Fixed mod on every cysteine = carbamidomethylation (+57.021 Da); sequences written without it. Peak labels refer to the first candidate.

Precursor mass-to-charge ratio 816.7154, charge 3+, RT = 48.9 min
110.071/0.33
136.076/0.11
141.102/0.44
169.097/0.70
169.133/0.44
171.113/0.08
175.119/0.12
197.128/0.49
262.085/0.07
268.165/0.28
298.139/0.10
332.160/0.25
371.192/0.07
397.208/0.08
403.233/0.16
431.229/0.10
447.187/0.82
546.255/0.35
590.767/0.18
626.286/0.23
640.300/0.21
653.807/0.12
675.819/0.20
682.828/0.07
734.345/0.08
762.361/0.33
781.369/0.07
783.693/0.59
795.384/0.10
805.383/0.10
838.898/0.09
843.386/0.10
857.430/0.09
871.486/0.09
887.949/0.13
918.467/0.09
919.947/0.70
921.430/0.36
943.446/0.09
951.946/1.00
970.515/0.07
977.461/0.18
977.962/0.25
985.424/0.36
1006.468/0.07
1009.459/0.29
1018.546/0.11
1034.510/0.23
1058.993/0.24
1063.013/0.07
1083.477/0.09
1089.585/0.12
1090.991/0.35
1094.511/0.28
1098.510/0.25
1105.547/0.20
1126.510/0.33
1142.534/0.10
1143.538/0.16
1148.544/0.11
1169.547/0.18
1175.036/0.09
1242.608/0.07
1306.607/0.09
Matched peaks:
  175.12 y1 +R
  781.37 y6
  985.42 y8 +GM[Oxidation]
  1098.51 y9 +I
  1169.55 y10 +A
  1306.61 y11 +H
  653.81 y11++
  838.90 y15++
  951.95 y17++ +PE
  1009.46 y18++ +D
  1090.99 y19++ +Y
  1126.51 y20++ +A
  1175.04 y21++ +P
  783.69 y21+++
  197.13 b2 +VP
  268.17 b3 +A
  431.23 b4 +Y
  546.26 b5 +D
  843.39 b8 +PEA
  1142.53 b11 +VAE
  640.30 b12++ +H
  675.82 b13++ +A
  921.43 y8-CH4SO
  1034.51 y9-CH4SO
  1105.55 y10-CH4SO
  1242.61 y11-CH4SO
  919.95 y17-CH4SO++
  977.46 y18-CH4SO++
  1058.99 y19-CH4SO++
  1094.51 y20-CH4SO++
  169.13 a2
  403.23 a4
  795.38 precursor-CH4SO+++
  141.10 int. PA-CO
  169.10 int. PA
  171.11 int. AV
  298.14 int. PEA
  332.16 int. PAY
  371.19 int. EAVA
  397.21 int. PEAV
  447.19 int. PAYD
  110.07 H immonium
  136.08 Y immonium
  977.96 y18-CH4SO++ iso1
Proposed sequence: VPAYDPEAVAEHAIGM[Oxidation]MM[Oxidation]TLNR (confidence 0.55); VPAYDPEAVAEHAIGM[Oxidation]M[Oxidation]MTLNR (confidence 0.40); VPAYDPEAVAEHAIGMM[Oxidation]M[Oxidation]TLNR (confidence 0.05)
These differ only in where the modification sits.
Measured neutral mass: 2447.124 Da

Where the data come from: The sample was digested using trypsin. For these measurements the instrument was Orbitrap Exploris 480 and fragmentation was done by HCD.